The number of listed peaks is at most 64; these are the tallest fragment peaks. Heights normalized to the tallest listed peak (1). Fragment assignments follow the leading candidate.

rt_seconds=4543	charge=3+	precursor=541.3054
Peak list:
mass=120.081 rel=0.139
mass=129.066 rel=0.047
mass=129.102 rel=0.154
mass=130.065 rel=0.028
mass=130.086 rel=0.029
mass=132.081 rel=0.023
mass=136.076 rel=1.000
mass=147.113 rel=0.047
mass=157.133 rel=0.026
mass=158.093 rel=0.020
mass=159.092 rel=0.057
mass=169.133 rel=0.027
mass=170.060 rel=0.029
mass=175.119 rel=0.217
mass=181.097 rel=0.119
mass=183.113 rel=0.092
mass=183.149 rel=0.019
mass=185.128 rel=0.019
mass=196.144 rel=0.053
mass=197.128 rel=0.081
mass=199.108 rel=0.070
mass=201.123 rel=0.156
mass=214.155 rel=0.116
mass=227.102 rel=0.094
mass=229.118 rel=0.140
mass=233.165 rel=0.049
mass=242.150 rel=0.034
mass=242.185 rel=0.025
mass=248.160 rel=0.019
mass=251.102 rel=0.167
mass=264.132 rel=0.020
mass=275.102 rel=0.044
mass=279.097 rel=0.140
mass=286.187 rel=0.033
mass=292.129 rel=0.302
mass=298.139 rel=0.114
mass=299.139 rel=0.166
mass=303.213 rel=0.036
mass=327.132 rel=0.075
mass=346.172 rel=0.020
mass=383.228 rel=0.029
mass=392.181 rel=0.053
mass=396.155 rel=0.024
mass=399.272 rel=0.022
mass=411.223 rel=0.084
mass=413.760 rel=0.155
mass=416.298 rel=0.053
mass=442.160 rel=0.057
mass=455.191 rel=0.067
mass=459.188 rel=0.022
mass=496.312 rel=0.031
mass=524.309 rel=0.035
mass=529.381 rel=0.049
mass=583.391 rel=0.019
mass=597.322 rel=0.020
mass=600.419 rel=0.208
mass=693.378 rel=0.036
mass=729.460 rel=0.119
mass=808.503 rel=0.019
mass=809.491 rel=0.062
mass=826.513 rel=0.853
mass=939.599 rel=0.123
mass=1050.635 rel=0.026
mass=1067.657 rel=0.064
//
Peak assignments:
136.076  Y immonium
157.133  internal-AL-CO
158.093  y1-NH3
175.119  y1
185.128  internal-AL
199.108  internal-PE-CO
201.123  a2
214.155  internal-QI-CO
227.102  internal-PE
229.118  b2
242.150  internal-QI
242.185  internal-LK
251.102  internal-DY-CO
264.132  internal-YQ-CO
279.097  internal-DY
286.187  y2-NH3
292.129  internal-YQ
298.139  internal-PEA
299.139  internal-YY-CO
303.213  y2
327.132  internal-YY
392.181  b3
399.272  y3-NH3
411.223  internal-IPEA
413.760  y7 2+
416.298  y3
442.160  internal-DYY
455.191  internal-YYQ
524.309  internal-PEALL
529.381  y4
583.391  y5-NH3
600.419  y5
729.460  y6
808.503  y7-H2O
809.491  y7-NH3
826.513  y7
939.599  y8
1050.635  y9-NH3
1067.657  y9
Call: IDYYQIPEALLKR (confidence 99%)
Chemical formula: C76H120N18O21
Calculated mass: 1620.8875 Da
Error: +4.2 ppm
Explained intensity: 80%
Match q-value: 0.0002
Source protein: HD domain protein (TDE_2279, Q73KD9)
Protein positions: 462-474
Neutral mass: 1620.894 Da
Order not fixed by the main ion series: I1-D2

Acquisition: Sample from Treponema denticola ATCC 35405. Sample details: strain: ATCC 35405. The proteins had been digested by trypsin. Spectra were acquired on Q Exactive.